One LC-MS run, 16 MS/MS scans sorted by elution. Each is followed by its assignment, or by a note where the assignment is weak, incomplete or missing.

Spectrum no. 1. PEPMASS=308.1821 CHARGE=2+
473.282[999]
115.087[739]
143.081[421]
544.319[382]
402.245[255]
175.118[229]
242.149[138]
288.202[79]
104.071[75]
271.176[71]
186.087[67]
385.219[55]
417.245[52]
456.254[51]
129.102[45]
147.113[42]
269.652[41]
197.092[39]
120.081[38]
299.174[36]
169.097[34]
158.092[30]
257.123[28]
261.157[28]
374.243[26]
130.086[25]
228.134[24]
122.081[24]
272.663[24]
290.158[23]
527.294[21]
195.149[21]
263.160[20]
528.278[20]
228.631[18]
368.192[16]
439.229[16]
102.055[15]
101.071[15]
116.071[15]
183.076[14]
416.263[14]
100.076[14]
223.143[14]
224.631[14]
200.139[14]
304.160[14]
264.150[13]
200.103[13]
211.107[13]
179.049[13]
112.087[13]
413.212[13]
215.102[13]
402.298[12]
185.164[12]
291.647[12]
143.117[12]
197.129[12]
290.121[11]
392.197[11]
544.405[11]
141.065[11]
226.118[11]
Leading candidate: AAAAGVR
Est. probability: 0.30
Lower-ranked matches: AAAGAVR [0.25]; something unlisted [0.45]
The evidence is split between these peptides.
Explained peaks, taking the likeliest candidate: 175.118 = y1; 402.245 = y4; 473.282 = y5; 544.319 = y6; 272.663 = y6++; 143.081 = b2; 158.092 = y1-NH3; 385.219 = y4-NH3; 456.254 = y5-NH3; 228.631 = y5-NH3++; 527.294 = y6-NH3; 264.150 = y6-NH3++; 115.087 = a2; 299.174 = precursor-H2O++; 200.103 = AAG internal; 228.134 = AGV internal; 112.087 = imm R-NH3

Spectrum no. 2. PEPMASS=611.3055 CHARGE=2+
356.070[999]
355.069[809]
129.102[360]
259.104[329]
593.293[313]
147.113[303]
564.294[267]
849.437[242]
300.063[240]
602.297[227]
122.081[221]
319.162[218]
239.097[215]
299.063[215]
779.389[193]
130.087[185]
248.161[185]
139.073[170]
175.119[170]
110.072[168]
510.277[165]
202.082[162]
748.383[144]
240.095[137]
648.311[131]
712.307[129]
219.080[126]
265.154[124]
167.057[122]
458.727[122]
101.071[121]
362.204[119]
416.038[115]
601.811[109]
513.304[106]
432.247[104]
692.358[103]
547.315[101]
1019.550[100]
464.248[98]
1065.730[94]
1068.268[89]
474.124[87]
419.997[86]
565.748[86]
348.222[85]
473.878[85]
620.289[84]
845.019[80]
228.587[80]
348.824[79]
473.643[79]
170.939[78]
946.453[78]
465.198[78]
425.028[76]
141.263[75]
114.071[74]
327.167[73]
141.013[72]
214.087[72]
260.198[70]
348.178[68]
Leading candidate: not identified

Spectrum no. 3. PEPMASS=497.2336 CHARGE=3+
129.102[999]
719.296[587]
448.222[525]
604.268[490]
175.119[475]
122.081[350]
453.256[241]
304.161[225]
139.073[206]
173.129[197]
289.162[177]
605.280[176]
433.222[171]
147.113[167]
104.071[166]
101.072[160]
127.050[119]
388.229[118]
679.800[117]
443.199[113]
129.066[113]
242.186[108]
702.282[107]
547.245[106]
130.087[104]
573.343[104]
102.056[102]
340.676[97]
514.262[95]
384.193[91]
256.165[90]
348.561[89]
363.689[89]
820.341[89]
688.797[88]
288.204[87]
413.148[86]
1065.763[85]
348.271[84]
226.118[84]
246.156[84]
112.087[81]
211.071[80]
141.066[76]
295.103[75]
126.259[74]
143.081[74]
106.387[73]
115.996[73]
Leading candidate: IKEGANGTDGNEER
Est. probability: 0.98
Lower-ranked matches: none
Explained peaks: 175.119 = y1; 304.161 = y2; 547.245 = y4; 604.268 = y5; 719.296 = y6; 820.341 = y7; 688.797 = y13++; 242.186 = b2; 679.800 = y13-H2O++; 102.056 = imm E; 112.087 = imm R-NH3

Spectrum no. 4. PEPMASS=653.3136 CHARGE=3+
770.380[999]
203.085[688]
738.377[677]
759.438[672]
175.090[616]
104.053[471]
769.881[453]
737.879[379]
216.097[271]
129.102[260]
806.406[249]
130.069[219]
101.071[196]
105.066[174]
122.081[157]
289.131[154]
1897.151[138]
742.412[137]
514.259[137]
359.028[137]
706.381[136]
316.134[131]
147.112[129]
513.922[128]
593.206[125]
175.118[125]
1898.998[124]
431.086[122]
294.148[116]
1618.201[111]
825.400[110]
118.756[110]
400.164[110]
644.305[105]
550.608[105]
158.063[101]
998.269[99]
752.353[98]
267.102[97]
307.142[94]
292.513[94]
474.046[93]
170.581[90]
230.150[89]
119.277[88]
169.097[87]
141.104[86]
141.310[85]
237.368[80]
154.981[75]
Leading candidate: unidentified

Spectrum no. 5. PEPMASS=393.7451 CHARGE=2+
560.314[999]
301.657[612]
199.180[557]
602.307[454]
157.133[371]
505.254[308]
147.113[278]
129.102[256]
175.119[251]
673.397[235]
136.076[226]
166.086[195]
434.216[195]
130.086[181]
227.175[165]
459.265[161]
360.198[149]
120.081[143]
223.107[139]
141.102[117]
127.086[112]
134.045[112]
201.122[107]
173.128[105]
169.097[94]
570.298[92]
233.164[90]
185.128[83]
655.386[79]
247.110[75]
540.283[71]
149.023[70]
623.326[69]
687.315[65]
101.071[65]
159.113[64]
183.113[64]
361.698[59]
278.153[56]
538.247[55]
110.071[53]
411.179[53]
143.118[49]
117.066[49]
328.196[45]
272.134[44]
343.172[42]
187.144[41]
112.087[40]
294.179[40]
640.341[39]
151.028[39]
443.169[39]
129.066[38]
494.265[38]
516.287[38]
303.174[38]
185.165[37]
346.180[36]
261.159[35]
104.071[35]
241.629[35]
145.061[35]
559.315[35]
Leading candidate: ILTVANR
Est. probability: 0.90
Lower-ranked matches: none
Explained peaks: 175.119 = y1; 360.198 = y3; 459.265 = y4; 560.314 = y5; 673.397 = y6; 227.175 = b2; 272.134 = y2-NH3; 343.172 = y3-NH3; 655.386 = y6-H2O; 328.196 = y6-H2O++; 199.180 = a2; 112.087 = imm R-NH3

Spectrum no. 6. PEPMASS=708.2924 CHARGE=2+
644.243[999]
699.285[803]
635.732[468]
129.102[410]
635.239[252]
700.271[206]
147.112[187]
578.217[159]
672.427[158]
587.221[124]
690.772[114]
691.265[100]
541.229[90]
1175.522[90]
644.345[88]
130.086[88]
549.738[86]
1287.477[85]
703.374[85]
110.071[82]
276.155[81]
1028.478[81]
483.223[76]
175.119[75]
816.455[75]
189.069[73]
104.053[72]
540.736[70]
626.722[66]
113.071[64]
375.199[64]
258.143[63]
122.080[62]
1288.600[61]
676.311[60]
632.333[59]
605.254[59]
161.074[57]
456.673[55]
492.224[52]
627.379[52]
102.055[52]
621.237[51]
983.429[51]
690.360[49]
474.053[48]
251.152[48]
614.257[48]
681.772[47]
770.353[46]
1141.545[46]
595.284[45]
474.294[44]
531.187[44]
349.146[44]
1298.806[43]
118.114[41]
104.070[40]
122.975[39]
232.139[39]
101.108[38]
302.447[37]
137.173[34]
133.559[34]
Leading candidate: no peptide assigned

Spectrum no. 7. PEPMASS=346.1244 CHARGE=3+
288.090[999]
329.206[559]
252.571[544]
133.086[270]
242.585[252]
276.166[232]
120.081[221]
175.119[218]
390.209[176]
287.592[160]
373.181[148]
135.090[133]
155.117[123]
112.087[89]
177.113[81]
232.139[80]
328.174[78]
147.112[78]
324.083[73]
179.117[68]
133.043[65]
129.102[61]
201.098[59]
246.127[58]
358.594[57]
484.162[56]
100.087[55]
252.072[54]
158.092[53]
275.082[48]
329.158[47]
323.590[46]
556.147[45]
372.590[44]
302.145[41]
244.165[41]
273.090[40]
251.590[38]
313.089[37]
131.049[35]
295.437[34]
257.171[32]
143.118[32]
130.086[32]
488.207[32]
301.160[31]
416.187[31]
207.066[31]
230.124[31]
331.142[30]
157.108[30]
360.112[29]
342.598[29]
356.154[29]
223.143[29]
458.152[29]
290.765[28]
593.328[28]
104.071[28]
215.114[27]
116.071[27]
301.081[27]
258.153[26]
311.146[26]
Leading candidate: no confident match

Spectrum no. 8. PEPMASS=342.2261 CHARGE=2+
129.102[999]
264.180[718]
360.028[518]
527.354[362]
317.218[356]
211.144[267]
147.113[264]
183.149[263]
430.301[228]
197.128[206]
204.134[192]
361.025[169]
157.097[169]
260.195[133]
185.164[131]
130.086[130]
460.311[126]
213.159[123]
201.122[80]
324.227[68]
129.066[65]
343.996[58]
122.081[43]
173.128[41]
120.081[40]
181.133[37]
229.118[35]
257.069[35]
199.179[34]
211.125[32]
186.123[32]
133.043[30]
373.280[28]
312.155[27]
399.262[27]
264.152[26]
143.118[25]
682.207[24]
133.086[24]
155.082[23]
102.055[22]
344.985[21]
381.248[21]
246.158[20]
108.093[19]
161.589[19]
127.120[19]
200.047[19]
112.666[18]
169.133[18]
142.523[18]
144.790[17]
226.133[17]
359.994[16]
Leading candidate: GVPLLGK
Est. probability: 0.85
Lower-ranked matches: something unlisted [0.15]
Explained peaks: 147.113 = y1; 204.134 = y2; 317.218 = y3; 430.301 = y4; 527.354 = y5; 264.180 = y5++; 157.097 = b2; 130.086 = y1-NH3; 186.123 = y2-H2O; 129.102 = a2; 169.133 = VP-CO internal; 183.149 = PL-CO internal; 197.128 = VP internal; 211.144 = PL internal; 324.227 = PLL internal; 381.248 = PLLG internal

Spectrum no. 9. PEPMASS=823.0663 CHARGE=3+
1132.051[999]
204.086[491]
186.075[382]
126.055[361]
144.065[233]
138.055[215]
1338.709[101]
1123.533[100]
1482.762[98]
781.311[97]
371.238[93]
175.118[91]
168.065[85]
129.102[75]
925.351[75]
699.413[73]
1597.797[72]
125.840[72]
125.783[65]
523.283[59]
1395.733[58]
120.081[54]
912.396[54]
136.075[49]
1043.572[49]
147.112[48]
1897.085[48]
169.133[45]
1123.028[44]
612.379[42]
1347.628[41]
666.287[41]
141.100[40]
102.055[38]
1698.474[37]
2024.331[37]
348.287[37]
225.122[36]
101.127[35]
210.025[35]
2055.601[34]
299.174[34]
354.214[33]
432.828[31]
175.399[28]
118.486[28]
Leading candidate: unknown

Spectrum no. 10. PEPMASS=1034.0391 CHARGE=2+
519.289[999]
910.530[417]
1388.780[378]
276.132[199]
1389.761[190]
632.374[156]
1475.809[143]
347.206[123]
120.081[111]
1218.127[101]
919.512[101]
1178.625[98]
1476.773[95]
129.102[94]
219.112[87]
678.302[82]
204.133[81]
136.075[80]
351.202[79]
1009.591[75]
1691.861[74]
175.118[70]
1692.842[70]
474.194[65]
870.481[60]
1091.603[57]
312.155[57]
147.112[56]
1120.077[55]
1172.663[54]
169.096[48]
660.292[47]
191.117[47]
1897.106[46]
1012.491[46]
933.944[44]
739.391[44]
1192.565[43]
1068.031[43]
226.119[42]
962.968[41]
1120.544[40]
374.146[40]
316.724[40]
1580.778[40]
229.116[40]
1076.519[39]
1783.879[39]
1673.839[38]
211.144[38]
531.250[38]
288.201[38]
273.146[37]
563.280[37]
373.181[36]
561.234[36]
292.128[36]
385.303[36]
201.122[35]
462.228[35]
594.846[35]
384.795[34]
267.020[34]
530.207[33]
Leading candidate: no confident match

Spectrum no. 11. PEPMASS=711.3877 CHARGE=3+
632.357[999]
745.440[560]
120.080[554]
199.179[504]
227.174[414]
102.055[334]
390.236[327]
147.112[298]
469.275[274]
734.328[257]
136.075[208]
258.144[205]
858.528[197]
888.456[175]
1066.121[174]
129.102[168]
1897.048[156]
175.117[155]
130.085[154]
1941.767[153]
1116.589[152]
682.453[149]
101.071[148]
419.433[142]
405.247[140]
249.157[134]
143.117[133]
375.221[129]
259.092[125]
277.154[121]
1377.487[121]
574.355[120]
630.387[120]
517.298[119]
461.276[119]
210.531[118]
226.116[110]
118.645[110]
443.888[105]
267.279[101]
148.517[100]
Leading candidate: IIYLAQDAQEELLGTVVEK
Est. probability: 0.90
Lower-ranked matches: none
Explained peaks: 147.112 = y1; 375.221 = y3; 632.357 = y6; 745.440 = y7; 858.528 = y8; 227.174 = b2; 390.236 = b3; 574.355 = b5; 129.102 = y1-H2O; 130.085 = y1-NH3; 258.144 = y2-H2O; 199.179 = a2; 249.157 = IY-CO internal; 259.092 = EE internal; 277.154 = IY internal; 461.276 = IYLA internal; 101.071 = imm Q; 102.055 = imm E; 136.075 = imm Y

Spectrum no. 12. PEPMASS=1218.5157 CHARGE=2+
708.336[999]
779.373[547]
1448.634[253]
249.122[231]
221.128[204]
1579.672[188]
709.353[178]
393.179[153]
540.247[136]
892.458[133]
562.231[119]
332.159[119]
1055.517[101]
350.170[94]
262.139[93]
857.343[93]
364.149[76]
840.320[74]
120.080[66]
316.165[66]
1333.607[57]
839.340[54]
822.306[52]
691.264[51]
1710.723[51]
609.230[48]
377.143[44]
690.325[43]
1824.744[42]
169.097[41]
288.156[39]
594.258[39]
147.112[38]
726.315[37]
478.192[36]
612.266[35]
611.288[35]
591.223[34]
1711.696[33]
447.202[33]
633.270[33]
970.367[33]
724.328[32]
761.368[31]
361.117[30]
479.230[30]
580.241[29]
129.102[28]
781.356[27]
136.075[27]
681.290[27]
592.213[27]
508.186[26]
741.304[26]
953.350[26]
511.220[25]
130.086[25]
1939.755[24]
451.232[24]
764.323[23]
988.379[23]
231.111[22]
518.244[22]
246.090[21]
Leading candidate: unknown

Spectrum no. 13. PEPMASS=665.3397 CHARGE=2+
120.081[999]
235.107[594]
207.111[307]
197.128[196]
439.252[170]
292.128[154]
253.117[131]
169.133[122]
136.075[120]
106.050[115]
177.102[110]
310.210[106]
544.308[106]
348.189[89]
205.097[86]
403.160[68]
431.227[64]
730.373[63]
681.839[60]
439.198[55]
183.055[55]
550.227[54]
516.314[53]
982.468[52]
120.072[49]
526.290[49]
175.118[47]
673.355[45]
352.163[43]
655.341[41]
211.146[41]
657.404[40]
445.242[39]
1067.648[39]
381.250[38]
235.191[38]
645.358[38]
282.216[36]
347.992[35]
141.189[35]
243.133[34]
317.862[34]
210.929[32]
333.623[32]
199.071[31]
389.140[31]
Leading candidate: unknown

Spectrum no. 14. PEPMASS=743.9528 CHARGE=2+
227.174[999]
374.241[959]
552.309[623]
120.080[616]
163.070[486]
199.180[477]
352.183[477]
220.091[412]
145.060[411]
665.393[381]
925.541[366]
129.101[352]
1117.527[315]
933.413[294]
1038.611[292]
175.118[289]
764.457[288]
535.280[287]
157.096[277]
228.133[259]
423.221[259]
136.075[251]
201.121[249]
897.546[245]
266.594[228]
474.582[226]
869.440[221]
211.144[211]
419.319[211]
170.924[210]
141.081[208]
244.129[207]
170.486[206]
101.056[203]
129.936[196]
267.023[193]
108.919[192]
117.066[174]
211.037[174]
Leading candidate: unassigned

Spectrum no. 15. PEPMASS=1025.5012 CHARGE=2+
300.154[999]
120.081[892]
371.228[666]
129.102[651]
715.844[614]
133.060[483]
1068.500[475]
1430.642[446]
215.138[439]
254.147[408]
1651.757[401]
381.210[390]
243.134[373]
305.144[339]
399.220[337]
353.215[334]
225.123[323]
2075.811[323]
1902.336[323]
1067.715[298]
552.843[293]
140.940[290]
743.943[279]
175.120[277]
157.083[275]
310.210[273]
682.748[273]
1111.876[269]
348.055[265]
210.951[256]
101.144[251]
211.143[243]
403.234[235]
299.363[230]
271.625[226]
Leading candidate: no peptide assigned

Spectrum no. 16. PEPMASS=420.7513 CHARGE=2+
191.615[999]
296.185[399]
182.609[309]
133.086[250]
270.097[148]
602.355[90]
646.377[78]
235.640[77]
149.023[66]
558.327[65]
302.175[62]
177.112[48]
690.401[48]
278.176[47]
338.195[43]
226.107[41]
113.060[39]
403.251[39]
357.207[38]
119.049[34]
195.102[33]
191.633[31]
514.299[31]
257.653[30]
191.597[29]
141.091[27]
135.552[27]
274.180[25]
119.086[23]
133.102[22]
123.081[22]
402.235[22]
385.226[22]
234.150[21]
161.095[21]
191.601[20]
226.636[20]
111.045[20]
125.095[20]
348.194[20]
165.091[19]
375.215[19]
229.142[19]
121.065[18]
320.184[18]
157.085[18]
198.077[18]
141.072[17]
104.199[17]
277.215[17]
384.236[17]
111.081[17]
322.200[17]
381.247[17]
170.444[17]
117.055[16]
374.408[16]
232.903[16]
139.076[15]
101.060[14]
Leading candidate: not identified

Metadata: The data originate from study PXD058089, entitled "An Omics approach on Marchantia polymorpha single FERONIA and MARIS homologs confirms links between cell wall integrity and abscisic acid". Source species: Marchantia polymorpha. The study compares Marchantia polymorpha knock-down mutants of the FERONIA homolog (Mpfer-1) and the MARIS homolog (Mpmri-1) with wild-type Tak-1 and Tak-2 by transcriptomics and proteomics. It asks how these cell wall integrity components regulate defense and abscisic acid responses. Sample details: run type: fraction series; material: thallus with rhizoids; pooled conditions: Tak-1, Tak-2, Mpfer-1, Mpmri-1; extract: strong cation exchange fractionation; fraction: SCX fraction 6. Proteolytic enzyme: trypsin. How were the spectra acquired? On Q Exactive Plus, using HCD.